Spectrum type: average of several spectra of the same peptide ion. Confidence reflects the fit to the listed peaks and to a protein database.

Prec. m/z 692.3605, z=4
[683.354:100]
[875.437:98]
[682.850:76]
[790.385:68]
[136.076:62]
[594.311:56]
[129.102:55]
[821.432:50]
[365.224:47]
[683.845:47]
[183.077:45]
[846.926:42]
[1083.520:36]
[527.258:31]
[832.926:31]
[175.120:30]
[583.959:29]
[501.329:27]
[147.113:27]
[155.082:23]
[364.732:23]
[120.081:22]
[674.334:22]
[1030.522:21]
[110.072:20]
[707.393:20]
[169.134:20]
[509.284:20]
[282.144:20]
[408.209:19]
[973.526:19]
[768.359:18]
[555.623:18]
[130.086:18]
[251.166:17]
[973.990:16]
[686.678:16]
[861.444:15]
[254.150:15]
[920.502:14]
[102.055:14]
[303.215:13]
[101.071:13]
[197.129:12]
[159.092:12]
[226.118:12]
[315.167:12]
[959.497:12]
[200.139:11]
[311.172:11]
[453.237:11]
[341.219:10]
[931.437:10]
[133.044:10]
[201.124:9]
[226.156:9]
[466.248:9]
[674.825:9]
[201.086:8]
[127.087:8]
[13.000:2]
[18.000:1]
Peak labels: 147.113 = y1, 408.209 = y4, 594.311 = y6, 707.393 = y7, 821.432 = y8, 920.502 = y9, 509.284 = y10++, 790.385 = b13++, 527.258 = b13+++, 846.926 = b14++, 875.437 = b15++, 583.959 = b15+++, 1030.522 = b18++, 129.102 = y1-H2O, 130.086 = y1-NH3, 127.087 = b2-NH3++, 254.150 = int GPV, 311.172 = int PVN, 315.167 = int NIS, 102.055 = E immonium, 110.072 = H immonium, 133.044 = C(cam) immonium
Assignment: RLLEGEEHRLC[Carbamidomethyl]EGIGPVNISVSSSK (0.90)
Molecular formula: C116H196N36O40S; Monoisotopic mass: 2765.4130 Da; Explained intensity: 42%; Bonds covered: 9 of 24

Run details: Organism(s): Escherichia coli. Fragment ions were generated by HCD.